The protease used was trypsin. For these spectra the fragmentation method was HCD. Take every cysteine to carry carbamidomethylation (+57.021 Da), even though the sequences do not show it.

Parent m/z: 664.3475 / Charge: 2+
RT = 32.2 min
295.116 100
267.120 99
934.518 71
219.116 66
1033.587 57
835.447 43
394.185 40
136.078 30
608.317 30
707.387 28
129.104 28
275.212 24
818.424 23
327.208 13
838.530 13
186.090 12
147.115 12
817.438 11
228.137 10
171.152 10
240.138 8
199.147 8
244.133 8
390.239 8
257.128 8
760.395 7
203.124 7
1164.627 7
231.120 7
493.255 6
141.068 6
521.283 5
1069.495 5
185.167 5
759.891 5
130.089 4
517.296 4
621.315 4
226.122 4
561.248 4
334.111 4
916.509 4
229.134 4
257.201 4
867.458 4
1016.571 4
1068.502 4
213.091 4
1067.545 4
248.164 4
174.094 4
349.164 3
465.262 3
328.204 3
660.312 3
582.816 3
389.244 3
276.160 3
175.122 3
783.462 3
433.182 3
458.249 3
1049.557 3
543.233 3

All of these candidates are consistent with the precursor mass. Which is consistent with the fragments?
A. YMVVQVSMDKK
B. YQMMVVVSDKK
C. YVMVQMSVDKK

Answer A: YMVVQVSMDKK.

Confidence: high
Labelled peaks:
m/z 147.115: y1
m/z 275.212: y2
m/z 390.239: y3
m/z 521.283: y4
m/z 608.317: y5
m/z 707.387: y6
m/z 835.447: y7
m/z 934.518: y8
m/z 1033.587: y9
m/z 517.296: y9(2+)
m/z 1164.627: y10
m/z 582.816: y10(2+)
m/z 295.116: b2
m/z 394.185: b3
m/z 493.255: b4
m/z 621.315: b5
m/z 129.104: y1-H2O
m/z 130.089: y1-NH3
m/z 257.201: y2-H2O
m/z 817.438: y7-H2O
m/z 818.424: y7-NH3
m/z 916.509: y8-H2O
m/z 267.120: a2
m/z 465.262: a4
m/z 171.152: internal VV-CO
m/z 199.147: internal VV
m/z 203.124: internal MV-CO
m/z 228.137: internal VQ
m/z 231.120: internal MV
m/z 244.133: internal DK
m/z 327.208: internal VVQ
m/z 334.111: internal SMD
m/z 433.182: internal VSMD
m/z 458.249: internal MVVQ
m/z 136.078: immonium Y